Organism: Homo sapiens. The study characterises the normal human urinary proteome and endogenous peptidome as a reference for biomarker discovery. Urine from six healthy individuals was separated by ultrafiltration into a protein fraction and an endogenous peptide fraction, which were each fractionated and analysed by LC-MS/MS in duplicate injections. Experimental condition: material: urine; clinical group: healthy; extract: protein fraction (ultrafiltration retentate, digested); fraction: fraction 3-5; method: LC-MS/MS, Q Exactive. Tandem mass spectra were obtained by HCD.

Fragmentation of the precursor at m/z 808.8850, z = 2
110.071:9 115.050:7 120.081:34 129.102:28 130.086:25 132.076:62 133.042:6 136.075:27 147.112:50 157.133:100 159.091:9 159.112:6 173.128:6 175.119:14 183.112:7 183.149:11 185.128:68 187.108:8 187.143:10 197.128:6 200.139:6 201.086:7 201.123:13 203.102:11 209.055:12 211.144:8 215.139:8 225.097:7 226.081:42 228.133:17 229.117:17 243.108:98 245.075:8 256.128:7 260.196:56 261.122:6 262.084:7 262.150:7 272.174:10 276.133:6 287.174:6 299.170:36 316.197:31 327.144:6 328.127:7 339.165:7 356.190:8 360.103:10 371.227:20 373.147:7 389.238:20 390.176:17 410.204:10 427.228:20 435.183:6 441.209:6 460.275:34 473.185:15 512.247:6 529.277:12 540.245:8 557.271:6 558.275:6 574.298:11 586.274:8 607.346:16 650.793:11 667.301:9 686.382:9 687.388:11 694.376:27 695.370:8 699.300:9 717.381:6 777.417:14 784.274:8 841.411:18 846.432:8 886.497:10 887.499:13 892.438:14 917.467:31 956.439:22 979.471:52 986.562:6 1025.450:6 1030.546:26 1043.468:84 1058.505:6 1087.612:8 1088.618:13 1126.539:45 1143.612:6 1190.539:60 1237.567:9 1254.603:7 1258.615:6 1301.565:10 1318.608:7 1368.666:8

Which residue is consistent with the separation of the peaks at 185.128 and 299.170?
Taking the difference yields 114.042, in agreement with asparagine (N), residue mass 114.043.

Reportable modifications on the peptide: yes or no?
Yes (oxidation on M8).

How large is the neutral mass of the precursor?
In daltons, 1615.755, from (m/z − 1.00728) × 2.

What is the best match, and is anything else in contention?
ALNQFSDM[+15.9949]SFAEIK (0.99)

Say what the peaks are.
120.081 is immonium F, 129.102 is y1-18, 130.086 is y1-17, 147.112 is y1, 157.133 is a2, 185.128 is b2, 200.139 is internal-LN-28, 201.086 is internal-AE, 228.133 is internal-LN, 243.108 is internal-NQ, 260.196 is y2, 276.133 is internal-QF, 299.170 is b3, 356.190 is internal-LNQ, 371.227 is y3-18, 389.238 is y3, 390.176 is internal-NQF, 410.204 is b4-17, 427.228 is b4, 435.183 is internal-SFAE, 460.275 is y4, 557.271 is b5-17, 574.298 is b5, 607.346 is y5, 650.793 is y11-18^2, 694.376 is y6, 777.417 is y7-64, 841.411 is y7, 892.438 is y8-64, 956.439 is y8, 979.471 is y9-64, 1025.450 is y9-18, 1043.468 is y9, 1126.539 is y10-64, 1190.539 is y10, 1254.603 is y11-64, 1301.565 is y11-17

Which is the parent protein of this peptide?
Pro-cathepsin H (CTSH, P09668), residues 78 to 91.

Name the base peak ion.
The ion at m/z 157.133 is a2, corresponding to the first 2 residues (AL), charge 1+, minus CO.

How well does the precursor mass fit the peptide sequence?
By calculation the m/z is 808.8849, which means an error of +0.1 ppm.

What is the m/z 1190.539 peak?
The peak at m/z 1190.539 belongs to y10, i.e. the last 10 residues (FSDMSFAEIK), charge 1+.